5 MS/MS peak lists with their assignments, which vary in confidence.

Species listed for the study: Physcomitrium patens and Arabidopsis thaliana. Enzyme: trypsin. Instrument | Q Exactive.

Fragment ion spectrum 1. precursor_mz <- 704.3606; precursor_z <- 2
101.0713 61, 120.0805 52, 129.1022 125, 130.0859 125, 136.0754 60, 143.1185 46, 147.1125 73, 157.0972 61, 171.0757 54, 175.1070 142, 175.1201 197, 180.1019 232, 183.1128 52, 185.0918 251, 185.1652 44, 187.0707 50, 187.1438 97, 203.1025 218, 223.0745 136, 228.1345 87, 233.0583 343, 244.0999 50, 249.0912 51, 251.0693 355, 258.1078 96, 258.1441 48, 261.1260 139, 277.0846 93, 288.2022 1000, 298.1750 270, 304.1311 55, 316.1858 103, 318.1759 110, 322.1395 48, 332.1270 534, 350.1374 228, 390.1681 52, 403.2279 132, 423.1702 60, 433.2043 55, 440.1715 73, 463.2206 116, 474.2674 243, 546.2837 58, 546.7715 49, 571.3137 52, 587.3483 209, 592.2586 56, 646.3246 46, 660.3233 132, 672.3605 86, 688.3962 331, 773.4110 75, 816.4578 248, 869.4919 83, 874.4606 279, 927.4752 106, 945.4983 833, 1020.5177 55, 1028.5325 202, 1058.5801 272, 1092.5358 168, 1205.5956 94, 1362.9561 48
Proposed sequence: M(diox)SVLATLNLDGNK (prob. 0.85); else something else (prob. 0.15)
Formula: C58H102N16O22S
Cleavages seen: 10 of 12
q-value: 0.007
Order not shown by the fragments: M1-S2, G11-N12
Peak identities:
101.0713 61 [?], 120.0805 52 [?], 129.1022 125 [y1-H2O], 130.0859 125 [y1-NH3], 136.0754 60 [?], 143.1185 46 [?], 147.1125 73 [y1], 157.0972 61 [?], 171.0757 54 [?], 175.1070 142 [?], 175.1201 197 [?], 180.1019 232 [?], 183.1128 52 [?], 185.0918 251 [?], 185.1652 44 [?], 187.0707 50 [?], 187.1438 97 [?], 203.1025 218 [?], 223.0745 136 [a2], 228.1345 87 [?], 233.0583 343 [b2-H2O], 244.0999 50 [?], 249.0912 51 [?], 251.0693 355 [b2], 258.1078 96 [?], 258.1441 48 [?], 261.1260 139 [?], 277.0846 93 [?], 288.2022 1000 [?], 298.1750 270 [?], 304.1311 55 [?], 316.1858 103 [?], 318.1759 110 [y3], 322.1395 48 [a3], 332.1270 534 [b3-H2O], 350.1374 228 [b3], 390.1681 52 [?], 403.2279 132 [?], 423.1702 60 [?], 433.2043 55 [y4], 440.1715 73 [?], 463.2206 116 [b4], 474.2674 243 [?], 546.2837 58 [y5], 546.7715 49 [?], 571.3137 52 [?], 587.3483 209 [?], 592.2586 56 [?], 646.3246 46 [?], 660.3233 132 [y6], 672.3605 86 [?], 688.3962 331 [?], 773.4110 75 [y7], 816.4578 248 [?], 869.4919 83 [?], 874.4606 279 [y8], 927.4752 106 [?], 945.4983 833 [y9], 1020.5177 55 [?], 1028.5325 202 [?], 1058.5801 272 [y10], 1092.5358 168 [?], 1205.5956 94 [?], 1362.9561 48 [?]

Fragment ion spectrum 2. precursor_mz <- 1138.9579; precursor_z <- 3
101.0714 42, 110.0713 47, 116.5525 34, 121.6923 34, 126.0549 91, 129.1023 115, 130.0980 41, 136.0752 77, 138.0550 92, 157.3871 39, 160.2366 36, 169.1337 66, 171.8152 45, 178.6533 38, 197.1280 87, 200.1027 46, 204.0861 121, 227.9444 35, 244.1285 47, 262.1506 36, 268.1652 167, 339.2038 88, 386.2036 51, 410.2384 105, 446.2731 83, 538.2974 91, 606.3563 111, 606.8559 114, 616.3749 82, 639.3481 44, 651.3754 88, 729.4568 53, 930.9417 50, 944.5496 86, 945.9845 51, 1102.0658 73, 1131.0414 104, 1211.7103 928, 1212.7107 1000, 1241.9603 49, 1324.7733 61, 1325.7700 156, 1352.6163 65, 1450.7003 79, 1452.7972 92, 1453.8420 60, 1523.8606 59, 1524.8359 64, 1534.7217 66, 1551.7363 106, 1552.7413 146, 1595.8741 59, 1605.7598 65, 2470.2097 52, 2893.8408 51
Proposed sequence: GLDKPGNTGGPTAN(deam)AVTPVAAAQLPGLNTLGISLAR via the M+1 peak (prob. 0.30); else GLDKPGN(deam)TGGPTANAVTPVAAAQLPGLNTLGISLAR via the M+1 peak (prob. 0.30); else something else (prob. 0.40)
Peak identities (first sequence):
101.0714 42 [imm. Q], 110.0713 47 [?], 116.5525 34 [?], 121.6923 34 [?], 126.0549 91 [?], 129.1023 115 [?], 130.0980 41 [?], 136.0752 77 [?], 138.0550 92 [?], 157.3871 39 [?], 160.2366 36 [?], 169.1337 66 [?], 171.8152 45 [?], 178.6533 38 [?], 197.1280 87 [?], 200.1027 46 [?], 204.0861 121 [?], 227.9444 35 [?], 244.1285 47 [?], 262.1506 36 [?], 268.1652 167 [int(PVA)], 339.2038 88 [int(QLP)], 386.2036 51 [int(GLNT)], 410.2384 105 [int(AQLP)], 446.2731 83 [y4], 538.2974 91 [int(PVAAAQ)], 606.3563 111 [y12(2+)], 606.8559 114 [y12(2+) 13C], 616.3749 82 [y6], 639.3481 44 [?], 651.3754 88 [?], 729.4568 53 [y7], 930.9417 50 [?], 944.5496 86 [y9], 945.9845 51 [b21(2+)], 1102.0658 73 [b24(2+)], 1131.0414 104 [?], 1211.7103 928 [y12], 1212.7107 1000 [y12 13C], 1241.9603 49 [?], 1324.7733 61 [y13], 1325.7700 156 [y13 13C], 1352.6163 65 [?], 1450.7003 79 [?], 1452.7972 92 [?], 1453.8420 60 [?], 1523.8606 59 [y15], 1524.8359 64 [?], 1534.7217 66 [b17-H2O], 1551.7363 106 [?], 1552.7413 146 [b17], 1595.8741 59 [?], 1605.7598 65 [?], 2470.2097 52 [?], 2893.8408 51 [?]

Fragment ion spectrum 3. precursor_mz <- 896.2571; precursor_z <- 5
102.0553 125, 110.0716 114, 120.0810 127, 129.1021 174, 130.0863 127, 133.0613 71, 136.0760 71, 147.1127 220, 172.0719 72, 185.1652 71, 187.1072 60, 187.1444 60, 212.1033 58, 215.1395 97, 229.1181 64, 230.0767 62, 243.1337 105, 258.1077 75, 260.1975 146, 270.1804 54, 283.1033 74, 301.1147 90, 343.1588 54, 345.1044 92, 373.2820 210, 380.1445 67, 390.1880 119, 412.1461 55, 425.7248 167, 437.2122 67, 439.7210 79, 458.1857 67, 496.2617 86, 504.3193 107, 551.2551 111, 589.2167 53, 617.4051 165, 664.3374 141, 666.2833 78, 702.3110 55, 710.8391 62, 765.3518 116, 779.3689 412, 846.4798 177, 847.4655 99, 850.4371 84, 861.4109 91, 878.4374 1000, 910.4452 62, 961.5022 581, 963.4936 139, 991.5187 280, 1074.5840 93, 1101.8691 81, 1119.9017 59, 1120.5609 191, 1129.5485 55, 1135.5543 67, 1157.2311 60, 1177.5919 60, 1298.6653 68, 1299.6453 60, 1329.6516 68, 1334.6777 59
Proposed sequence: LGEHNIDVLEGNEQFINAAKIITHPN(deam)FNGNTLDNDIMLIK via the M+1 peak (prob. 0.60); else LGEHNIDVLEGNEQFIN(deam)AAKIITHPNFN(deam)GNTLDNDIMLIK (prob. 0.10); else LGEHNIDVLEGNEQ(deam)FINAAKIITHPNFN(deam)GNTLDNDIMLIK (prob. 0.05); else something else (prob. 0.25)
Peak identities (first sequence):
102.0553 125 [imm. E], 110.0716 114 [imm. H], 120.0810 127 [imm. F], 129.1021 174 [y1-H2O], 130.0863 127 [y1-NH3], 133.0613 71 [?], 136.0760 71 [?], 147.1127 220 [y1], 172.0719 72 [int(GN)], 185.1652 71 [?], 187.1072 60 [?], 187.1444 60 [y3(2+)], 212.1033 58 [?], 215.1395 97 [int(IT)], 229.1181 64 [int(ID)], 230.0767 62 [int(DN)], 243.1337 105 [int(LE)], 258.1077 75 [int(EQ)], 260.1975 146 [y2], 270.1804 54 [?], 283.1033 74 [int(EGN-H2O)], 301.1147 90 [int(EGN)], 343.1588 54 [int(NID)], 345.1044 92 [int(DND)], 373.2820 210 [y3], 380.1445 67 [?], 390.1880 119 [b7(2+)], 412.1461 55 [?], 425.7248 167 [?], 437.2122 67 [b4], 439.7210 79 [b8(2+)], 458.1857 67 [int(LDND)], 496.2617 86 [b9(2+)], 504.3193 107 [y4], 551.2551 111 [b5], 589.2167 53 [?], 617.4051 165 [y5], 664.3374 141 [b6], 666.2833 78 [?], 702.3110 55 [?], 710.8391 62 [b13(2+)], 765.3518 116 [?], 779.3689 412 [b7], 846.4798 177 [y7], 847.4655 99 [?], 850.4371 84 [a8], 861.4109 91 [b8-NH3], 878.4374 1000 [b8], 910.4452 62 [y16(2+)], 961.5022 581 [y8], 963.4936 139 [?], 991.5187 280 [b9], 1074.5840 93 [y9], 1101.8691 81 [?], 1119.9017 59 [?], 1120.5609 191 [b10], 1129.5485 55 [?], 1135.5543 67 [?], 1157.2311 60 [?], 1177.5919 60 [b11], 1298.6653 68 [?], 1299.6453 60 [?], 1329.6516 68 [y12-NH3], 1334.6777 59 [y24(2+)]

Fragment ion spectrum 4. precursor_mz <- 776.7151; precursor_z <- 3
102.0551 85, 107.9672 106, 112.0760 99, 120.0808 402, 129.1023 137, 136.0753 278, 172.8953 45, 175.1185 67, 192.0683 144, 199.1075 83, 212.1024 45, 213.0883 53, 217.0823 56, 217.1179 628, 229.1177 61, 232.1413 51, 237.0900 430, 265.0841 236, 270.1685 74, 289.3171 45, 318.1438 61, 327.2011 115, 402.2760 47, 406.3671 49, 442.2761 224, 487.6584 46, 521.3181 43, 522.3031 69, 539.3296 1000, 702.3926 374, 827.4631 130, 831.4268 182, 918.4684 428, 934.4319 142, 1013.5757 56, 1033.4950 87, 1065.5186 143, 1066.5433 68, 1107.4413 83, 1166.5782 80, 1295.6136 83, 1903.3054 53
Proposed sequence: M(diox)TPTKPM(ox)VVETFSEYPPLGR (prob. 0.75); else M(diox)TPTKP(ox)MVVETFSEYPPLGR (prob. 0.05); else M(diox)TP(ox)TKPMVVETFSEYPPLGR (prob. 0.05); else something else (prob. 0.15)
The fragments leave the site open.
Peak identities (first sequence):
102.0551 85 [imm. E], 107.9672 106 [?], 112.0760 99 [?], 120.0808 402 [imm. F], 129.1023 137 [?], 136.0753 278 [imm. Y], 172.8953 45 [?], 175.1185 67 [y1], 192.0683 144 [?], 199.1075 83 [int(TP)], 212.1024 45 [?], 213.0883 53 [?], 217.0823 56 [int(SE)], 217.1179 628 [?], 229.1177 61 [int(VE)], 232.1413 51 [y2], 237.0900 430 [a2], 265.0841 236 [b2], 270.1685 74 [y5(2+)], 289.3171 45 [?], 318.1438 61 [?], 327.2011 115 [int(PTK)], 402.2760 47 [?], 406.3671 49 [?], 442.2761 224 [y4], 487.6584 46 [?], 521.3181 43 [?], 522.3031 69 [y5-NH3], 539.3296 1000 [y5], 702.3926 374 [y6], 827.4631 130 [?], 831.4268 182 [y7], 918.4684 428 [y8], 934.4319 142 [b8], 1013.5757 56 [?], 1033.4950 87 [b9], 1065.5186 143 [y9], 1066.5433 68 [?], 1107.4413 83 [?], 1166.5782 80 [y10], 1295.6136 83 [y11], 1903.3054 53 [?]

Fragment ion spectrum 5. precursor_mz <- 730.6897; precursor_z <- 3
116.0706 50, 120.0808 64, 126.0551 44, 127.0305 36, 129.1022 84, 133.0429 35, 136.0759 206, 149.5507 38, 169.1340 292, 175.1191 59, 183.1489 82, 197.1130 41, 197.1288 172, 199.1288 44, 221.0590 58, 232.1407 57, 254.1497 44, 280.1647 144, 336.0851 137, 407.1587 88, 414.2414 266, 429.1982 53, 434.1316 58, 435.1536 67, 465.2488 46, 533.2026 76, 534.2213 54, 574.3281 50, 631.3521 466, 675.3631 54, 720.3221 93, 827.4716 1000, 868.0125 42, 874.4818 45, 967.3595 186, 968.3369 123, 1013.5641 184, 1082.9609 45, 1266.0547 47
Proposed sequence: GM(diox)DVVDM(ox)GNPLSVPVGGATLGR (prob. 0.85); else something else (prob. 0.15)
Formula: C90H152N26O33S2
Cleavages seen: 11 of 21
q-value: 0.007
Source protein: ATP synthase subunit beta, chloroplastic (atpB, P19366)
Position in protein: 88-109
Order not shown by the fragments: G1-M2, D6-N9, P10-L11, S12-V13, P14-V15, G17-L20
Peak identities:
116.0706 50 [?], 120.0808 64 [?], 126.0551 44 [?], 127.0305 36 [?], 129.1022 84 [?], 133.0429 35 [?], 136.0759 206 [?], 149.5507 38 [?], 169.1340 292 [int(VP-CO)], 175.1191 59 [y1], 183.1489 82 [?], 197.1130 41 [?], 197.1288 172 [int(VP)], 199.1288 44 [?], 221.0590 58 [b2], 232.1407 57 [y2], 254.1497 44 [int(PVG)], 280.1647 144 [?], 336.0851 137 [b3], 407.1587 88 [a4], 414.2414 266 [y9(2+)], 429.1982 53 [int(DVVD)], 434.1316 58 [int(DM(ox)GN)], 435.1536 67 [b4], 465.2488 46 [?], 533.2026 76 [?], 534.2213 54 [b5], 574.3281 50 [y6], 631.3521 466 [y7], 675.3631 54 [?], 720.3221 93 [?], 827.4716 1000 [y9], 868.0125 42 [?], 874.4818 45 [?], 967.3595 186 [b9], 968.3369 123 [?], 1013.5641 184 [y11], 1082.9609 45 [?], 1266.0547 47 [?]